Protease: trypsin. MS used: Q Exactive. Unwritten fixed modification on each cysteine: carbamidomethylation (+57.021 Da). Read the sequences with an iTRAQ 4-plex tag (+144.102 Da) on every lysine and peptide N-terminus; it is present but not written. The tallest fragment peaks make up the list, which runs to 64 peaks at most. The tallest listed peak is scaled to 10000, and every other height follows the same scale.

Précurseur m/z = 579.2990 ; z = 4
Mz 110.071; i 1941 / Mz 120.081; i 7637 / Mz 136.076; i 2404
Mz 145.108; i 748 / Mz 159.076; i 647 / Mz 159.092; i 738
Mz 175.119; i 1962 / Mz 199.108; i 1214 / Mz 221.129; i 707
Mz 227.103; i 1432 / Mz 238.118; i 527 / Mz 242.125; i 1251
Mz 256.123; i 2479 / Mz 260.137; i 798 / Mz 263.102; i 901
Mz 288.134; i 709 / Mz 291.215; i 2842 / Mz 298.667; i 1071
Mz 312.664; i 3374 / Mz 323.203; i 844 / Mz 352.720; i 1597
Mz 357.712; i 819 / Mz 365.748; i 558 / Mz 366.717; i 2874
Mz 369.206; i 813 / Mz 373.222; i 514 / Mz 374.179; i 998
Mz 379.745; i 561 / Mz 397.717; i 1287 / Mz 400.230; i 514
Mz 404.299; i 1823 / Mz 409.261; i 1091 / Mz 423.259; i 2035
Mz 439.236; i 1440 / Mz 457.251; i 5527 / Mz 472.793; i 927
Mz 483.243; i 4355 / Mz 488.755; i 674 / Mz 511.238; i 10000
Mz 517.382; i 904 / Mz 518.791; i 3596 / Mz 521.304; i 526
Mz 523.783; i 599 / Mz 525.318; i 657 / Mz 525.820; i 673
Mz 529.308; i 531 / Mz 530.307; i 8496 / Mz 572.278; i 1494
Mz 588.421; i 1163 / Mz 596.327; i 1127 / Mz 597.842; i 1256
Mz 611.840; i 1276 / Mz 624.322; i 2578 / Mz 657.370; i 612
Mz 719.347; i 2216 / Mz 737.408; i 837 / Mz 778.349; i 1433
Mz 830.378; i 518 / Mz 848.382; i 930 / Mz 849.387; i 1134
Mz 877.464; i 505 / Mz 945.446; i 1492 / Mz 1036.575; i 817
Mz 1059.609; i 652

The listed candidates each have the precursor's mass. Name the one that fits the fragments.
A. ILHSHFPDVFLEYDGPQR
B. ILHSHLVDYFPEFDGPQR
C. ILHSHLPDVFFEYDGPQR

ILHSHLVDYFPEFDGPQR, candidate B. The b and y ion matches total 5 for A, 13 for B and 7 for C.

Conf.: confident
What each peak is:
m/z 175.119: y(1)
m/z 400.230: y(3)
m/z 457.251: y(4)
m/z 572.278: y(5)
m/z 719.347: y(6)
m/z 848.382: y(7)
m/z 945.446: y(8)
m/z 366.717: b(5)^2
m/z 423.259: b(6)^2
m/z 472.793: b(7)^2
m/z 1059.609: b(8)
m/z 530.307: b(8)^2
m/z 611.840: b(9)^2
m/z 830.378: y(7)-H2O
m/z 357.712: b(5)-H2O^2
m/z 521.304: b(8)-H2O^2
m/z 199.108: internal-PE-CO
m/z 227.103: internal-PE
m/z 263.102: internal-FD
m/z 110.071: imm H
m/z 120.081: imm F
m/z 136.076: imm Y
m/z 145.108: cleaved tag